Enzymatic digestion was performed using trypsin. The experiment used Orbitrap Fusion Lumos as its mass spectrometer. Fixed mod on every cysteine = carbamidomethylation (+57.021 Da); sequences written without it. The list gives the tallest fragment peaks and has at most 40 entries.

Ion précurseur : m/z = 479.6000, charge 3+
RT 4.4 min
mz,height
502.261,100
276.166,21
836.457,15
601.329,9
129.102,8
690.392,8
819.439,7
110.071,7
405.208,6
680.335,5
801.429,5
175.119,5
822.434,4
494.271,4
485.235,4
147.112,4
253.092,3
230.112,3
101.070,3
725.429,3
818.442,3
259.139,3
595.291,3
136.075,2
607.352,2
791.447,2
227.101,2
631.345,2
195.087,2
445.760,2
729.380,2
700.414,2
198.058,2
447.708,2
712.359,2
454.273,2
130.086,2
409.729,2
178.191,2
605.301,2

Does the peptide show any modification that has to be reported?
No.

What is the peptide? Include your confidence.
LKHDITQVPETR
Confidence in the match: 99%
Runners-up: none

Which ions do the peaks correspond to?
101.070 -> Imm-Q, 110.071 -> Imm-H, 175.119 -> y1, 227.101 -> int(PE), 230.112 -> int(TQ), 253.092 -> int(HD), 259.139 -> y2-NH3, 276.166 -> y2, 405.208 -> y3, 409.729 -> b7-H2O(2+), 485.235 -> y4-NH3, 494.271 -> b4, 502.261 -> y4, 601.329 -> y5, 607.352 -> b5, 690.392 -> b6-H2O, 712.359 -> y6-NH3, 729.380 -> y6, 818.442 -> b7-H2O, 819.439 -> b7-NH3, 836.457 -> b7

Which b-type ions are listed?
b4, b5 and b7.

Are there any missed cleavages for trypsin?
Missed sites: 1, after K2.

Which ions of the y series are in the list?
y1, y2, y3, y4, y5 and y6.